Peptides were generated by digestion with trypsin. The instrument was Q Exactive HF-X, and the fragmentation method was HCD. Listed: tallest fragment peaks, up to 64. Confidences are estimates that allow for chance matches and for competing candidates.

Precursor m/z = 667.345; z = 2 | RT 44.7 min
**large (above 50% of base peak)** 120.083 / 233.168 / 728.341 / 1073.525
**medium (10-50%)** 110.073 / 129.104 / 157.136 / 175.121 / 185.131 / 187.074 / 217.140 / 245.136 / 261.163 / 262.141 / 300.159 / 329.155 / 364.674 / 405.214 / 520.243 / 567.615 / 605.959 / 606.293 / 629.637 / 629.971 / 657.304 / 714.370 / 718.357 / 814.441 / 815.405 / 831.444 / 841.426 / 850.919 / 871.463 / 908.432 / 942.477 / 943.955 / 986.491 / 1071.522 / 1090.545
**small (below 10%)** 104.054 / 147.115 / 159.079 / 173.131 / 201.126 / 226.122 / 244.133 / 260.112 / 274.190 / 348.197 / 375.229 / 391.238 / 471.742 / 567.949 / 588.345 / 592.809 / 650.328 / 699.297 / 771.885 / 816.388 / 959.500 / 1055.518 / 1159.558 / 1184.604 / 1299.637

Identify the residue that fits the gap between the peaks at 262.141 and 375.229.
The difference is 113.088, which corresponds to leucine or isoleucine (L/I), residue mass 113.084.

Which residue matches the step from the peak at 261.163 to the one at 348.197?
They sit 87.034 apart, and that matches serine (S) (residue mass 87.032).

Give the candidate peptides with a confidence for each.
FLSDGPENVIDK (prob. 99%)

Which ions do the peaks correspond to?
{"120.083": "imm F", "129.104": "y1-H2O", "147.115": "y1", "233.168": "a2", "244.133": "y2-H2O", "261.163": "b2", "262.141": "y2", "348.197": "b3", "375.229": "y3", "520.243": "b5", "588.345": "y5", "728.341": "b7-H2O", "814.441": "y7", "871.463": "y8", "986.491": "y9", "1055.518": "b10-NH3", "1073.525": "y10"}

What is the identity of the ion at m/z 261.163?
It is b2 at m/z 261.163: the first 2 residues (FL), charge 1+.

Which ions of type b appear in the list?
b2, b3 and b5.

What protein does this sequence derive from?
Tellurite resistance protein (C122C_1699, A0ABM9V8Q1, Leuconostoc gasicomitatum), residues 72 to 83 (not unique: other genes encoding it, 1).